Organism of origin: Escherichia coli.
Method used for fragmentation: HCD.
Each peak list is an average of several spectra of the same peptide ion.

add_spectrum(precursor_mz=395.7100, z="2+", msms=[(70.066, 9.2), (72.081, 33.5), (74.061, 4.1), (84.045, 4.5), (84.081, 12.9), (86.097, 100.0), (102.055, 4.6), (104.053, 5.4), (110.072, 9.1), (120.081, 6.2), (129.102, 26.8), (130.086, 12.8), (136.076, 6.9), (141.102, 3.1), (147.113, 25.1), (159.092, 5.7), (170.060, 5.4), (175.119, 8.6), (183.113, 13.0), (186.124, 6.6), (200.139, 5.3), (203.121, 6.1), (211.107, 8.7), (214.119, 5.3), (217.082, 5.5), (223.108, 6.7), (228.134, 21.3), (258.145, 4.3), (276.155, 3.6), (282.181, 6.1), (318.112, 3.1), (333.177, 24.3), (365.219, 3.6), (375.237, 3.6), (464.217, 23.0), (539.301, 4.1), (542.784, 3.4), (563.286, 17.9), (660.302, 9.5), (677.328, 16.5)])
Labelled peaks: V immonium 72.08, E-H2O immonium 84.05, K-NH3 immonium 84.08, L/I immonium 86.10, E immonium 102.06, M immonium 104.05, y1-H2O 129.10, y1-NH3 130.09, y1 147.11, internal NV-CO 186.12, a2 200.14, b2-NH3 211.11, internal NV 214.12, b2 228.13, y2-H2O 258.15, y2 276.16, internal MGE 318.11, y3 333.18, y4 464.22, y5 563.29, y6-NH3 660.30, y6 677.33
Proposed peptides:
  LNVMGEK (prob. 0.99)
PTMs: none | Calculated monoisotopic mass: 789.4055 Da | Explained intensity: 77% | Bonds covered: 6 of 6 | Protein's organism: Escherichia coli | Residues the ladder does not order: none